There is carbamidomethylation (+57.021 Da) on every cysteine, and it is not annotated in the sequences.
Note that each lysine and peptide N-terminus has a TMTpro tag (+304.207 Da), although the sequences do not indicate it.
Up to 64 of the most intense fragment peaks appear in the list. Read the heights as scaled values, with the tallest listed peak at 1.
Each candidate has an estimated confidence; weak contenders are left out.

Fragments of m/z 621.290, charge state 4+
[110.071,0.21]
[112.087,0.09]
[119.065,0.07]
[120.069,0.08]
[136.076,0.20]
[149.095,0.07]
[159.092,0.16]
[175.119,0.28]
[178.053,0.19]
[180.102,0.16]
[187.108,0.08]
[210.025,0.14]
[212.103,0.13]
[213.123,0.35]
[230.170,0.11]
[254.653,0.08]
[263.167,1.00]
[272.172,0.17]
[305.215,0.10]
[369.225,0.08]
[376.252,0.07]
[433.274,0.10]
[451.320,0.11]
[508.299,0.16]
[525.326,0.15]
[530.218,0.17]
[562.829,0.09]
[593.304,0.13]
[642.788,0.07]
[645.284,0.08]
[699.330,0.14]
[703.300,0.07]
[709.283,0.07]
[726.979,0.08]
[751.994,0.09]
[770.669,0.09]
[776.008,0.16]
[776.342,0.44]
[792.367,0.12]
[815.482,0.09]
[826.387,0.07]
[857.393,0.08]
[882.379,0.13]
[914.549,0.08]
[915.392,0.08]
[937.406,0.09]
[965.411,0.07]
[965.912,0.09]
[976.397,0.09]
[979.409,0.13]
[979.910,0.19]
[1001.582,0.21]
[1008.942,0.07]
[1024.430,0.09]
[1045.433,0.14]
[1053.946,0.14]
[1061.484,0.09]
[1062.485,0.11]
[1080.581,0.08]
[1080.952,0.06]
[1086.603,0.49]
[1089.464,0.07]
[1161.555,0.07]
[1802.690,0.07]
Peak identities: 112.087 R-NH3 immonium, 159.092 W immonium, 175.119 y1, 254.653 y4-NH3(2+), 263.167 y4(2+), 272.172 y2, 305.215 intact tag, 376.252 b1, 433.274 b2, 508.299 y4-NH3, 525.326 y4, 593.304 b3, 642.788 y11-NH3(2+), 699.330 y12-NH3(2+), 792.367 y13-NH3(2+), 882.379 b5, 979.409 b14(2+), 979.910 b14(2+) M+1, 1045.433 y17-NH3(2+), 1053.946 y17(2+)
Peptide candidates: {"AGCCEWLRCCGGGEPRPR": "good"}
Explained intensity: 39%; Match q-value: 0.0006; From protein: Probable phospholipid-transporting ATPase IIA (Atp9a, O70228); Residues: 22-39; Species: Mus musculus; Observed mass: 2481.131 Da; Order not shown by the fragments: C4-E5, W6-E14, P15-R16

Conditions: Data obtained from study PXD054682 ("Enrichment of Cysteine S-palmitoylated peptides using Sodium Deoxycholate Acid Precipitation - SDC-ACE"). Species in the dataset: Acyrthosiphon pisum and Mus musculus. The sample: material: tissue membrane protein fraction (pooled TMT mix of six tissues); tmt channels: kidney, heart, brain, liver, brown adipose tissue, white adipose tissue (2 replicates each), tissue mixture; extract: SDC-ACE enriched de-palmitoylated peptides; method: TMTpro labelling, high pH RP fractionation, Orbitrap Exploris 480, HCD; fraction: high pH fraction 04. Proteins were subjected to digestion with trypsin. These are HCD spectra.